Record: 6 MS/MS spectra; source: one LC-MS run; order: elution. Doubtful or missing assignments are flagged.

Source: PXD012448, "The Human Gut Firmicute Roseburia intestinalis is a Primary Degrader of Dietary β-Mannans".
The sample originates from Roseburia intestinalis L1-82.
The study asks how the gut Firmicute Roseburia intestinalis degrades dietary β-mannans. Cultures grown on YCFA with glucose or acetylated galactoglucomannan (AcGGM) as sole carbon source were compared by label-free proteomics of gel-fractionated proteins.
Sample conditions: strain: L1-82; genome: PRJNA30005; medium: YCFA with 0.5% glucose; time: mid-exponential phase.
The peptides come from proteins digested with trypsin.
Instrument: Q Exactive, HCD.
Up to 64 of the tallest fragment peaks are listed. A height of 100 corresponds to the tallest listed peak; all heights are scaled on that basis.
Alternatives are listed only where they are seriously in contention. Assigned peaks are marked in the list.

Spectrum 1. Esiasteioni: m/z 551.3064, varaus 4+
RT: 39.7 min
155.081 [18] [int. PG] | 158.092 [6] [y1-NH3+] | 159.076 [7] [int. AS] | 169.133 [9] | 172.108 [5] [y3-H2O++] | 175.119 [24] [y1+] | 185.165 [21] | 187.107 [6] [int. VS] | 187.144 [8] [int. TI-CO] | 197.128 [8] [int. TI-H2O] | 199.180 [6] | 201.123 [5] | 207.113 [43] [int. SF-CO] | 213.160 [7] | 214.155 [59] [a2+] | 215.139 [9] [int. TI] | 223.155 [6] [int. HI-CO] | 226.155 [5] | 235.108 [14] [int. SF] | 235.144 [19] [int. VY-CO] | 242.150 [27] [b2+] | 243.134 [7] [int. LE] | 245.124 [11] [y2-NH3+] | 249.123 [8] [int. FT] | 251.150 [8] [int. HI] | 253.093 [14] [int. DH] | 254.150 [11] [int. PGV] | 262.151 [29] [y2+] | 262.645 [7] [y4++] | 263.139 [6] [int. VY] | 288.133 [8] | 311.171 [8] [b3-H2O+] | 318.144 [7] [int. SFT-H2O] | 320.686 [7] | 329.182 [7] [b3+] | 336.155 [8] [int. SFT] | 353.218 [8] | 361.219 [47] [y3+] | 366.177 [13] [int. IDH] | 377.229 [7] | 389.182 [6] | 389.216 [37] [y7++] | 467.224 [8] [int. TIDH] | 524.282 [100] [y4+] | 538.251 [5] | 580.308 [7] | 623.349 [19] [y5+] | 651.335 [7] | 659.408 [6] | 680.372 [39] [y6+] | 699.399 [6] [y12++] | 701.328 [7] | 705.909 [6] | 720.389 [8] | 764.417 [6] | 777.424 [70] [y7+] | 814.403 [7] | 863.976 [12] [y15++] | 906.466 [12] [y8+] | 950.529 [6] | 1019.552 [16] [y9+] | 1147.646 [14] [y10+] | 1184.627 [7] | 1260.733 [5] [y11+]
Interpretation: (cam)-IASFTIDHIKLEPGVYVSR (confidence 0.75)

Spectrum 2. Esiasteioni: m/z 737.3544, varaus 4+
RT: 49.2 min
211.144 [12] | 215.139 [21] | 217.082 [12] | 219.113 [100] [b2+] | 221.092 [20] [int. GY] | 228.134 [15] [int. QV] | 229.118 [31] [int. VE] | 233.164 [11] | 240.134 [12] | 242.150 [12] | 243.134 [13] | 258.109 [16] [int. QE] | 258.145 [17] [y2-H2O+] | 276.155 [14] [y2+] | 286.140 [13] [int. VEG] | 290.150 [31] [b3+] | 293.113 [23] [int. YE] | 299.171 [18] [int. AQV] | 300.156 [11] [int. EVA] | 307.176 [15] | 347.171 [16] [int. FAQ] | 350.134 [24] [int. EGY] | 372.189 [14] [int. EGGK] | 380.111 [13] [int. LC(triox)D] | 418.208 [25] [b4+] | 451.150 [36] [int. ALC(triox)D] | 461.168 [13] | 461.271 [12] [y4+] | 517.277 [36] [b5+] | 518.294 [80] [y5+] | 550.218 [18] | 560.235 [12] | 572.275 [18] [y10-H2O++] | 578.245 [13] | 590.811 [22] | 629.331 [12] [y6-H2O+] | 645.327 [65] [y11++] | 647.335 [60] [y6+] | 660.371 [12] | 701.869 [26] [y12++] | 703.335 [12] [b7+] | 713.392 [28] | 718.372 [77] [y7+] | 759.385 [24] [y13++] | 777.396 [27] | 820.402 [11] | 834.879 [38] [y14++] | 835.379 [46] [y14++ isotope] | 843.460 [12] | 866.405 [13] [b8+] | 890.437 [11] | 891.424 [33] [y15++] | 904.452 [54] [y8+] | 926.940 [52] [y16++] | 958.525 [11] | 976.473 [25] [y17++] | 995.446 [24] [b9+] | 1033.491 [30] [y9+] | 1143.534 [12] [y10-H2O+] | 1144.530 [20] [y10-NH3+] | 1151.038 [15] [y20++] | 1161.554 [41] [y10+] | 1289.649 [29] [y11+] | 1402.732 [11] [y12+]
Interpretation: AFAQVEGYEVALC(triox)DIKQEWAEGGKEK (confidence 0.90)
Modifications: trioxidation on C13 | Share of listed intensity explained: 81% | Backbone bonds with an ion: 22 of 25

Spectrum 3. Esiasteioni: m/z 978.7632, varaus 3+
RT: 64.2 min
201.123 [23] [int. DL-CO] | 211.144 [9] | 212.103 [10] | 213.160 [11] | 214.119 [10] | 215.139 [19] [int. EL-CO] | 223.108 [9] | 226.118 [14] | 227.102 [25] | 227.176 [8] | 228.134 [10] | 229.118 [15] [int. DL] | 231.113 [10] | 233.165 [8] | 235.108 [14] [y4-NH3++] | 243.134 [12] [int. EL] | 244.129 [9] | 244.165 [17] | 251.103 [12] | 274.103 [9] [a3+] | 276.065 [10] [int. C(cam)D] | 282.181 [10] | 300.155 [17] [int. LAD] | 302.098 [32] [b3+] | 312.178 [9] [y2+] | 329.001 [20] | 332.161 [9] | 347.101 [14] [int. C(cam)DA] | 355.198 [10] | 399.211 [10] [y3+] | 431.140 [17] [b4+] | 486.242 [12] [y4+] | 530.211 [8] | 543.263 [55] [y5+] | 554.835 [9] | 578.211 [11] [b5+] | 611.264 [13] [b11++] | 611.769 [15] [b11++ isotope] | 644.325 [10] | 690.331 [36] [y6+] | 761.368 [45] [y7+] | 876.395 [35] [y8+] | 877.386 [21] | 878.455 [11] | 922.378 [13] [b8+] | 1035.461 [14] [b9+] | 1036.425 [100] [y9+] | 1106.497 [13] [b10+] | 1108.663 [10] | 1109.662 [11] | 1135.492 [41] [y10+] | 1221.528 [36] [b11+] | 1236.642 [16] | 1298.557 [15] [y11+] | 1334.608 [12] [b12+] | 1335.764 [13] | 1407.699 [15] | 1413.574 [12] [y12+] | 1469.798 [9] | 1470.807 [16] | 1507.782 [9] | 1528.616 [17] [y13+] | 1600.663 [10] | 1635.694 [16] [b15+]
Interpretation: N(deam)GEEFSKELADLADDYVC(cam)DAFGSSHR with an M+1 precursor (confidence 0.90)
Modifications: deamidation on N1 and carbamidomethylation on C18 | Share of listed intensity explained: 65% | Backbone bonds with an ion: 20 of 25

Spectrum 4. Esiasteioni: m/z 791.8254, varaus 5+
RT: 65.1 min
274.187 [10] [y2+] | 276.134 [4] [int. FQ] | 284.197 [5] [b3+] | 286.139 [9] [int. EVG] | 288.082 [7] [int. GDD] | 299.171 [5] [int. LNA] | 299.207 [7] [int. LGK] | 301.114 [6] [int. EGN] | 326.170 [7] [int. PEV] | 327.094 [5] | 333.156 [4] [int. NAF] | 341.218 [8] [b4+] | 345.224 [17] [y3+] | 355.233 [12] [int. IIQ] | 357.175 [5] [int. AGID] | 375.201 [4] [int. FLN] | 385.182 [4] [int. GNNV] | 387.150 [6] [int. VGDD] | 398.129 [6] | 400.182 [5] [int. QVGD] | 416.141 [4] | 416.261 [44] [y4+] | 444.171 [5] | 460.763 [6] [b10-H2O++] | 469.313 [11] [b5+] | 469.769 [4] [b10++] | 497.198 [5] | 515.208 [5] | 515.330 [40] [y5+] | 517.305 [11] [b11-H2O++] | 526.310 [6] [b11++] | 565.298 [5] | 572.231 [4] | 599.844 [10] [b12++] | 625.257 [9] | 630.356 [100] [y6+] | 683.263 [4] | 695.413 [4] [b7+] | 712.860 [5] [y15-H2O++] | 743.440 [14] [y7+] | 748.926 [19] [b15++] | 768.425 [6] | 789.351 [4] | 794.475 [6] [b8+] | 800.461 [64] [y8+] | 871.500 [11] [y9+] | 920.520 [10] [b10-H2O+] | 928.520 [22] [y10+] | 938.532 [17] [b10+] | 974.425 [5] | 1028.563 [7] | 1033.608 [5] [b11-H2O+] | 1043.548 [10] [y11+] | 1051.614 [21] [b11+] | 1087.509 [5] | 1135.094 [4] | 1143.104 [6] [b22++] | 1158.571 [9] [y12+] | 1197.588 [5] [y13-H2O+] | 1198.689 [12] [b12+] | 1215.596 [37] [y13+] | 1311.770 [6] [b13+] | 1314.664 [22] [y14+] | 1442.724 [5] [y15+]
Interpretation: VALGKPEVGSIFLNAFQEGNNVIIQVGDDGAGIDVAAVR with an M+2 precursor (confidence 0.95)
Modifications: none | Share of listed intensity explained: 89% | Backbone bonds with an ion: 25 of 38

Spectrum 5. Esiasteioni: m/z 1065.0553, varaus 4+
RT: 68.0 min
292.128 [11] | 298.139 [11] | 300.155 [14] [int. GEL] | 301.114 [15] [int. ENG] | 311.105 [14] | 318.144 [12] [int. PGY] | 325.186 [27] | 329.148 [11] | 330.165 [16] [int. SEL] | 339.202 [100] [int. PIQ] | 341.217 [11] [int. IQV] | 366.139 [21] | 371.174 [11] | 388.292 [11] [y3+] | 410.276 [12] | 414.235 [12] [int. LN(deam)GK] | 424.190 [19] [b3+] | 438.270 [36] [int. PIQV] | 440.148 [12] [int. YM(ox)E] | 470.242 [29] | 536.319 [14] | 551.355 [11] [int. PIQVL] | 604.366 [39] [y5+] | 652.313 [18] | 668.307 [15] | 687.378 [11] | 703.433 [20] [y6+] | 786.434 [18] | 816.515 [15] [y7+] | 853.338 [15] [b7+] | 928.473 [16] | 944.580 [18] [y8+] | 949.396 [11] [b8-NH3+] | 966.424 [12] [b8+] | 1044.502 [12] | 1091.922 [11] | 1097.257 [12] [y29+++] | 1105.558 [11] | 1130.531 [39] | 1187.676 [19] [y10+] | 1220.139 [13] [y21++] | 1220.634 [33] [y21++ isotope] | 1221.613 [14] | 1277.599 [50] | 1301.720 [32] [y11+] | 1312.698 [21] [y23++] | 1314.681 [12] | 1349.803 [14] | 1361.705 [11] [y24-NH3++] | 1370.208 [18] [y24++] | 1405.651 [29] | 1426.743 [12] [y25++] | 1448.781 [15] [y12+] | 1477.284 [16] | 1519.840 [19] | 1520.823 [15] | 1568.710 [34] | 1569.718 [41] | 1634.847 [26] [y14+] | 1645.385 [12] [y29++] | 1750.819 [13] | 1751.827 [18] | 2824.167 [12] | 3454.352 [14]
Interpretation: IYM(ox)ENGELPIQVLN(deam)GKPGYINFLDAFNGWQLVSELKK with an M+2 precursor (confidence 0.90)
Modifications: oxidation on M3 and deamidation on N14 | Share of listed intensity explained: 50% | Backbone bonds with an ion: 16 of 36

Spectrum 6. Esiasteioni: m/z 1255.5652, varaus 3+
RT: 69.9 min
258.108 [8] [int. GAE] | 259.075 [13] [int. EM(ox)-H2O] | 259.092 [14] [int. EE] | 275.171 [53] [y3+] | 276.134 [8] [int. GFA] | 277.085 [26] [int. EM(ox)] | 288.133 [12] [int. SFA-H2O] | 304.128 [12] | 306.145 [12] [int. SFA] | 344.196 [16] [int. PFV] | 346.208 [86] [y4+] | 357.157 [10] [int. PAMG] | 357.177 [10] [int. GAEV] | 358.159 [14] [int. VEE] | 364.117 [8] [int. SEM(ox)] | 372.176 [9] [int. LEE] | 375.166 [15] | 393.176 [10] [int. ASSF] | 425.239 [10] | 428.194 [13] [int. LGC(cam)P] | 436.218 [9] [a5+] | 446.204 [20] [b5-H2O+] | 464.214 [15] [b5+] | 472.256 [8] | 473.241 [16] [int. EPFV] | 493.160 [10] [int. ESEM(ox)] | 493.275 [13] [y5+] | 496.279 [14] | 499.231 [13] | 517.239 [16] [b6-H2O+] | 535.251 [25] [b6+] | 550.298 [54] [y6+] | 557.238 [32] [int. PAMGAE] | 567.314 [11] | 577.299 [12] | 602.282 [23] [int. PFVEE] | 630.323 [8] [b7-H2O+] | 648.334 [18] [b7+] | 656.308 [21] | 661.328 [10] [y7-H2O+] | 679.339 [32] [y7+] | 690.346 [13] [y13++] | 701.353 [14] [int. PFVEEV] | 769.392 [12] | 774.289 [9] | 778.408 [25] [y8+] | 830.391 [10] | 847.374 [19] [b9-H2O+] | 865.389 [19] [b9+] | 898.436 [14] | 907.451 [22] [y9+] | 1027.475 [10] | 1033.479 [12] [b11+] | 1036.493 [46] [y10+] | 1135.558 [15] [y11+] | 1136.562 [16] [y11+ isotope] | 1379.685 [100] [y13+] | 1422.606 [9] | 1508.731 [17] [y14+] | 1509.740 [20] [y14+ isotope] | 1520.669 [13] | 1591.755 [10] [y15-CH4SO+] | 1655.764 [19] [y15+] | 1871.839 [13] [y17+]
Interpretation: AASSFALGC(cam)PAMGAEVLEESEM(ox)EPFVEEVEGFAAGK with an M+2 precursor (confidence 0.98)
Modifications: carbamidomethylation on C9 and oxidation on M22 | Share of listed intensity explained: 84% | Backbone bonds with an ion: 18 of 35